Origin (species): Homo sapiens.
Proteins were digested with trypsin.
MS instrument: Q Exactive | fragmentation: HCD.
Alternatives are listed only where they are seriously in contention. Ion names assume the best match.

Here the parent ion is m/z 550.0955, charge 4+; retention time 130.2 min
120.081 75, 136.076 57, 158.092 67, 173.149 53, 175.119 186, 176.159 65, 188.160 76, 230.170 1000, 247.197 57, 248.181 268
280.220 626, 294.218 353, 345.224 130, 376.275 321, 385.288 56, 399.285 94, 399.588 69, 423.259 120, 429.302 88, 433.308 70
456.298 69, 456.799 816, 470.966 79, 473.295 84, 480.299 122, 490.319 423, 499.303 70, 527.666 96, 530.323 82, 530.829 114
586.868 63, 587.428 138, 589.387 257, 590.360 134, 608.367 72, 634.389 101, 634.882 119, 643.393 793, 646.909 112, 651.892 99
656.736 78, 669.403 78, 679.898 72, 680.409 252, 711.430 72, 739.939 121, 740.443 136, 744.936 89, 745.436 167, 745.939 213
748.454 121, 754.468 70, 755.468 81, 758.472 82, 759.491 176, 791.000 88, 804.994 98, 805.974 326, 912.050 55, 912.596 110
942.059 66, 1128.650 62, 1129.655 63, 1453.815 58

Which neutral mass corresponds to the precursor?
2196.353 Da. Working: subtract the proton mass 1.00728 from the m/z, then multiply by 4.

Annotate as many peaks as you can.
y(1) (376.275); y(2) (490.319); y(3) (589.387); y(5) (759.491); y(9)++ (643.393); y(12)++ (805.974); b(1) (587.428); b(1)++ (294.218); b(3)++ (399.285); b(4) (912.596); b(4)++ (456.799); b(6)+++ (399.588); b(8)+++ (480.299); b(9)++ (748.454); b(9)+++ (499.303); b(10)++ (804.994); y(2)-NH3 (473.295); y(9)-H2O++ (634.389); y(9)-NH3++ (634.882); b(6)-NH3++ (590.360); b(7)-NH3++ (646.909); b(8)-NH3++ (711.430); b(9)-NH3++ (739.939); tag ion (230.170); b(9)-NH3++ isotope (740.443)

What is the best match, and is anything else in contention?
[TMT6plex]-K[TMT6plex]PIDQRLEGIVNK[TMT6plex] (0.99)